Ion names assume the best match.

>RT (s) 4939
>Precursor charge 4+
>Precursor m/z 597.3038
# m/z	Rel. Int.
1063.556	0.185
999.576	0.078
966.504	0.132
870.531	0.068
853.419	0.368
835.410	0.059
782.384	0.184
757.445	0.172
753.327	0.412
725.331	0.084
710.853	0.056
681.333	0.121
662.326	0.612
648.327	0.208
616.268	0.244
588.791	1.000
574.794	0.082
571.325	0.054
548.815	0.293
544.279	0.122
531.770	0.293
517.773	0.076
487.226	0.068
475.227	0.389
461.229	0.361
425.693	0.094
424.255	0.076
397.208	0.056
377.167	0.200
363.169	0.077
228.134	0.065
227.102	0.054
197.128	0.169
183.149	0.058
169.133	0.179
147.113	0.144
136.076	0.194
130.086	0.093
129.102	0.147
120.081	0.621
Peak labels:
  147.113 y1
  397.208 y3
  544.279 y4
  681.333 y5
  782.384 y6
  853.419 y7
  966.504 y8
  1063.556 y9
  487.226 b4
  616.268 b5
  753.327 b6
  377.167 b6(2+)
  425.693 b7(2+)
  475.227 b8(2+)
  531.770 b9(2+)
  588.791 b10(2+)
  662.326 b11(2+)
  710.853 b12(2+)
  129.102 y1-H2O
  130.086 y1-NH3
  835.410 y7-H2O
  725.331 a6
  169.133 internal-PV-CO
  197.128 internal-PV
  228.134 internal-IN
  424.255 internal-PVIN
  571.325 internal-PVINF
  120.081 immonium F
  136.076 immonium Y
Rank 1: [Carbamidomethyl]-RGSEEHPVINFPLATHFSYK
Estimated probability: 55%
Runners-up: RGSE[Carbamidomethyl]EHPVINFPLATHFSYK (10%)
The doubt is over which residue is modified.
Precursor neutral mass: 2385.186 Da

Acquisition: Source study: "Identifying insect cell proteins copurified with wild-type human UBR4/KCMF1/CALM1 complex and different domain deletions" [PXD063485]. The sample comes from Trichoplusia ni. Sample details: strain: High Five cells; material: purified recombinant human UBR4/KCMF1/CALM1 complex with copurified insect proteins; extract: HisTrap affinity and size-exclusion purification. The protein sample was treated with trypsin for digestion. How were the spectra acquired? On Orbitrap Exploris 480, using HCD.